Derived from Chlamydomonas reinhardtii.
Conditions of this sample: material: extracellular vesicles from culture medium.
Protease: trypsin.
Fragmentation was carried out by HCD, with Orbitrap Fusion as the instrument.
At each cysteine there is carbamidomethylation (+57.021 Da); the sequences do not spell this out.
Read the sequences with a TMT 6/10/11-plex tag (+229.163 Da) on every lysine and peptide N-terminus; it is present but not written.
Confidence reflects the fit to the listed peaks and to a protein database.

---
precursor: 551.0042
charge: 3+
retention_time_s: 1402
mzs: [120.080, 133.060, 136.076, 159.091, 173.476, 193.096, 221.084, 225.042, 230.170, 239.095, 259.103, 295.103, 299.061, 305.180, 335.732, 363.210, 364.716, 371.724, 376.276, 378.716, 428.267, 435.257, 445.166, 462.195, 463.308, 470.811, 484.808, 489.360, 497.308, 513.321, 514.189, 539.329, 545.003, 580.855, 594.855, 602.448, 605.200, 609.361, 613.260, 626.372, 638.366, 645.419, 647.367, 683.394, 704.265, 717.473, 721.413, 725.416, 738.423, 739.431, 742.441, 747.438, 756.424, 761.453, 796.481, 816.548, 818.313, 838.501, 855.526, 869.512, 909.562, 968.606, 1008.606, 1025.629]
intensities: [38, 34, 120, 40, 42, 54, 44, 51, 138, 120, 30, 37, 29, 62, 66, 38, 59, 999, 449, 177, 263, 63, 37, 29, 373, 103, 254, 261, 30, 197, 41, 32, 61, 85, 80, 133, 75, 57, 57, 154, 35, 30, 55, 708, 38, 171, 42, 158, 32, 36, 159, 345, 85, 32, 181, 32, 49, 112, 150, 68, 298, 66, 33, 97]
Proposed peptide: RQLDLLGYSK
Estimated confidence: 0.99
Next best: none in contention
Mods: only the fixed ones | Elemental formula: C69[13C]8H129N17[15N]2O20 | Precursor error: +2.3 ppm | Bond coverage: 6 of 9 | Organism: Chlamydomonas reinhardtii | Observed mass: 1649.991 Da | Stretches of unproven order: R1-D4
Marked peaks: 371.72 [b4++]; 683.39 [y4]; 376.28 [y1]; 463.31 [y2]; 909.56 [y6]; 428.27 [b5++]; 484.81 [b6++]; 513.32 [b7++]; 796.48 [y5]; 742.44 [b4]; 725.42 [b4-NH3]; 626.37 [y3]; 855.53 [b5]; 230.17 [cleaved tag]; 136.08 [imm Y]; 838.50 [b5-NH3]; 1025.63 [b7]; 594.86 [b8++]; 968.61 [b6]; 545.00 [precursor-H2O+++]; 363.21 [b4-NH3++]; 638.37 [b9++]; 1008.61 [b7-NH3]; 497.31 [b2-NH3]